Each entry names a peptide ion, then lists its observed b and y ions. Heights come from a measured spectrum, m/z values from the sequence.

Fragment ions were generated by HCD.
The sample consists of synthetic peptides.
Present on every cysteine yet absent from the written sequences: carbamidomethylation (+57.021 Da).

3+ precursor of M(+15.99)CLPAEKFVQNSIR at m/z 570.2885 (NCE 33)
175.119; 11 "y1"
288.203; 2 "y2"
308.073; 30 "b2"
375.235; 4 "y3"
421.157; 26 "b3"
489.278; 12 "y4"
496.288; 7 "y8^2"
497.230; 1 "b8^2"
560.809; 8 "y9^2"
589.247; 1 "b5"
596.328; 10 "y10^2"
617.337; 27 "y5"
644.854; 100 "y11^2"
701.396; 15 "y12^2"
716.405; 27 "y6"
718.290; 2 "b6"
781.411; 5 "y13^2"
863.473; 32 "y7"
991.568; 8 "y8"
1120.611; 6 "y9"
1191.648; 4 "y10"
1288.701; 2 "y11"

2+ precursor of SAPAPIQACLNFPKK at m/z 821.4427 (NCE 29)
147.113; 8 "y1"
159.076; 5 "b2"
256.129; 26 "b3"
275.208; 2 "y2"
327.166; 12 "b4"
372.261; 23 "y3"
519.329; 7 "y4"
553.295; 5 "y9^2"
609.837; 3 "y10^2"
633.372; 7 "y5"
658.363; 100 "y11^2"
665.362; 2 "b7"
693.882; 9 "y12^2"
736.399; 1 "b8"
742.408; 74 "y13^2"
746.456; 6 "y6"
777.927; 5 "y14^2"
906.487; 14 "y7"
977.524; 23 "y8"
1105.582; 27 "y9"
1218.666; 8 "y10"
1270.625; 1 "b12"
1315.719; 53 "y11"
1386.756; 9 "y12"
1483.809; 4 "y13"

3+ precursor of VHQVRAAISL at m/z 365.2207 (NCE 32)
110.071; 61 "Imm-H"
132.102; 90 "y1"
219.134; 26 "y2"
237.135; 100 "b2"
310.685; 26 "b5^2"
346.204; 33 "b6^2"
365.193; 21 "b3"
381.722; 91 "b7^2"
438.264; 8 "b8^2"
620.363; 4 "b5"
691.400; 18 "b6"
762.437; 59 "b7"
875.521; 5 "b8"

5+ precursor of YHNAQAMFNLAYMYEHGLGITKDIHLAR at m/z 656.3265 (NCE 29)
175.119; 16 "y1"
246.156; 4 "y2"
248.653; 3 "y4^2"
301.130; 15 "b2"
305.195; 8 "y5^2"
307.638; 6 "b5^2"
343.156; 11 "b6^2"
359.240; 6 "y3"
362.709; 3 "y6^2"
408.677; 8 "b7^2"
415.172; 5 "b3"
426.756; 5 "y7^2"
477.280; 9 "y8^2"
477.612; 7 "y13^3"
482.211; 6 "b8^2"
486.210; 10 "b4"
496.299; 13 "y4"
520.627; 4 "y14^3"
539.232; 13 "b9^2"
562.333; 9 "y10^2"
574.981; 25 "y15^3"
595.774; 18 "b10^2"
609.383; 11 "y5"
614.268; 23 "b5"
618.661; 51 "y16^3"
631.293; 3 "b11^2"
647.385; 19 "y12^2"
673.016; 100 "y17^3"
685.305; 71 "b6"
696.695; 94 "y18^3"
715.915; 31 "y13^2"
724.410; 24 "y6"
734.389; 33 "y19^3"
772.404; 24 "y20^3"
780.436; 32 "y14^2"
816.346; 48 "b7"
821.427; 16 "y21^3"
861.968; 48 "y15^2"
927.488; 36 "y16^2"
953.553; 7 "y8"
963.414; 13 "b8"
1009.020; 29 "y17^2"
1044.538; 21 "y18^2"
1077.457; 15 "b9"

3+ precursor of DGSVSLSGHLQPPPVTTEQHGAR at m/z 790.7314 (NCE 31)
173.056; 9 "b2"
175.119; 10 "y1"
260.088; 27 "b3"
303.178; 10 "y3"
359.156; 5 "b4"
440.236; 8 "y4"
450.220; 8 "y8^2"
541.267; 12 "b11^2"
548.281; 20 "y10^2"
568.295; 10 "y5"
589.794; 8 "b12^2"
596.807; 60 "y11^2"
638.320; 9 "b13^2"
645.333; 100 "y12^2"
697.338; 10 "y6"
798.385; 16 "y7"
840.385; 9 "b9"
899.433; 35 "y8"
906.461; 11 "y17^2"
953.469; 10 "b10"
998.501; 16 "y9"
1006.519; 17 "y19^2"
1081.527; 72 "b11"
1095.554; 43 "y10"
1192.607; 29 "y11"
1289.660; 43 "y12"
1417.718; 4 "y13"

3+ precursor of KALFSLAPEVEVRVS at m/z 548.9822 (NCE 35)
106.050; 3 "y1"
200.139; 2 "b2"
205.118; 2 "y2"
313.223; 6 "b3"
330.708; 1 "b6^2"
344.703; 3 "y6^2"
361.219; 10 "y3"
366.226; 2 "b7^2"
414.753; 1 "b8^2"
457.751; 100 "y8^2"
460.288; 53 "y4"
460.292; 53 "b4"
493.269; 2 "y9^2"
547.324; 20 "b5"
589.330; 59 "y5"
660.408; 37 "b6"
688.399; 71 "y6"
720.914; 1 "b13^2"
731.445; 46 "b7"
770.448; 1 "b14^2"
817.441; 34 "y7"
828.498; 1 "b8"
914.494; 38 "y8"
957.540; 10 "b9"
985.531; 2 "y9"
1056.609; 1 "b10"
1185.647; 1 "y11"
1185.651; 1 "b11"

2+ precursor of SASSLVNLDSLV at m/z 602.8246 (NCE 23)
118.086; 91 "y1"
159.076; 39 "b2"
231.170; 49 "y2"
446.225; 44 "b5"
545.293; 62 "b6"
660.356; 71 "y6"
772.420; 39 "b8"
887.447; 32 "b9"
974.479; 100 "b10"
1087.563; 27 "b11"

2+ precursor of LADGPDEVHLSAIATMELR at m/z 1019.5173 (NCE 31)
175.119; 24 "y1"
185.128; 9 "b2"
288.203; 17 "y2"
454.230; 7 "b5"
621.337; 11 "y11^2"
698.299; 8 "b7"
720.371; 26 "y6"
833.455; 14 "y7"
841.433; 18 "y15^2"
869.943; 81 "y16^2"
904.492; 23 "y8"
927.457; 26 "y17^2"
934.427; 25 "b9"
962.975; 17 "y18^2"
991.524; 93 "y9"
1047.510; 14 "b10"
1104.608; 58 "y10"
1241.667; 100 "y11"
1340.735; 19 "y12"
1469.778; 8 "y13"

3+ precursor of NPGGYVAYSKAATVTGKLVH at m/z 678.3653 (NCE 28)
156.077; 100 "y1"
212.103; 40 "b2"
255.145; 17 "y2"
269.124; 8 "b3"
326.146; 12 "b4"
327.700; 6 "y6^2"
368.229; 7 "y3"
377.235; 5 "y7^2"
427.758; 4 "y8^2"
463.277; 4 "y9^2"
489.209; 10 "b5"
496.324; 3 "y4"
498.795; 6 "y10^2"
553.346; 19 "y5"
554.775; 5 "b11^2"
562.843; 6 "y11^2"
588.278; 10 "b6"
590.293; 3 "b12^2"
606.359; 14 "y12^2"
654.393; 39 "y6"
659.315; 10 "b7"
687.891; 23 "y13^2"
723.409; 56 "y14^2"
753.462; 19 "y7"
772.943; 42 "y15^2"
822.378; 5 "b8"
854.509; 36 "y8"
882.986; 45 "y17^2"
889.975; 4 "b18^2"
911.497; 58 "y18^2"
925.547; 20 "y9"
939.510; 7 "b19^2"
960.023; 6 "y19^2"
996.584; 17 "y10"
1124.679; 2 "y11"
1211.711; 2 "y12"
1374.774; 2 "y13"

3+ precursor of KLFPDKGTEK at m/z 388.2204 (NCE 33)
147.113; 38 "y1"
242.186; 4 "b2"
276.155; 16 "y2"
281.663; 4 "y5^2"
377.203; 18 "y3"
387.703; 85 "y7^2"
389.255; 17 "b3"
434.225; 78 "y4"
461.237; 19 "y8^2"
562.320; 49 "y5"
601.334; 6 "b5"
677.346; 47 "y6"
774.399; 100 "y7"
921.468; 6 "y8"

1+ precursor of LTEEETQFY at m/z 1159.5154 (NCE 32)
182.081; 71 "y1"
215.139; 70 "b2"
329.150; 62 "y2"
344.182; 47 "b3"
457.208; 9 "y3"
473.224; 100 "b4"
558.256; 4 "y4"
602.267; 52 "b5"
703.314; 33 "b6"
831.373; 15 "b7"
978.441; 5 "b8"

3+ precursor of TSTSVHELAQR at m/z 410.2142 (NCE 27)
175.119; 6 "y1"
187.611; 1 "y3^2"
189.087; 23 "b2"
303.178; 4 "y2"
308.674; 1 "y5^2"
371.672; 1 "b7^2"
374.215; 13 "y3"
377.204; 49 "y6^2"
426.738; 16 "y7^2"
470.254; 35 "y8^2"
487.299; 18 "y4"
520.778; 100 "y9^2"
564.294; 78 "y10^2"
616.341; 26 "y5"
753.400; 20 "y6"
852.469; 2 "y7"
939.501; 3 "y8"

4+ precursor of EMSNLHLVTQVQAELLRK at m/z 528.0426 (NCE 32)
147.113; 29 "y1"
265.195; 5 "y4^2"
303.214; 6 "y2"
365.235; 13 "y6^2"
416.298; 16 "y3"
429.264; 17 "y7^2"
478.798; 23 "y8^2"
512.307; 9 "y13^3"
529.382; 36 "y4"
542.827; 16 "y9^2"
550.002; 9 "y14^3"
588.016; 6 "y15^3"
593.351; 40 "y10^2"
617.027; 59 "y16^3"
642.885; 12 "y11^2"
658.425; 45 "y5"
699.427; 28 "y12^2"
729.462; 100 "y6"
767.957; 20 "y13^2"
857.520; 60 "y7"
956.589; 24 "y8"